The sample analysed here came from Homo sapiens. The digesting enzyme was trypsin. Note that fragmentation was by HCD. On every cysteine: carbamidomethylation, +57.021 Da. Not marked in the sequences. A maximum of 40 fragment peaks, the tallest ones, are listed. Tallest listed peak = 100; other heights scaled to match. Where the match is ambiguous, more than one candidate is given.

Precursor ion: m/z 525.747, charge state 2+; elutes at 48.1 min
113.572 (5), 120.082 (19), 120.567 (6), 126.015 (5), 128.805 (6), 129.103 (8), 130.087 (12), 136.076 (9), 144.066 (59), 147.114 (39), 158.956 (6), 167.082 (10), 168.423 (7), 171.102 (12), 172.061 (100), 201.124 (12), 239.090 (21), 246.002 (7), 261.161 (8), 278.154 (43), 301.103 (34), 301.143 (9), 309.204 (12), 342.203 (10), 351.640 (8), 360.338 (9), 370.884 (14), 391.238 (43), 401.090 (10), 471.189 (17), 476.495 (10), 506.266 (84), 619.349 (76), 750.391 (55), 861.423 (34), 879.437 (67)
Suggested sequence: [+42.0106]-EEMLDIMK
Estimated confidence: 99%
Formula: C44H75N9O16S2
Annotated peaks: 129.103 = y1-18, 130.087 = y1-17, 144.066 = a1, 147.114 = y1, 172.061 = b1, 278.154 = y2, 301.103 = b2, 342.203 = LDI internal, 391.238 = y3, 506.266 = y4, 619.349 = y5, 750.391 = y6, 861.423 = y7-18, 879.437 = y7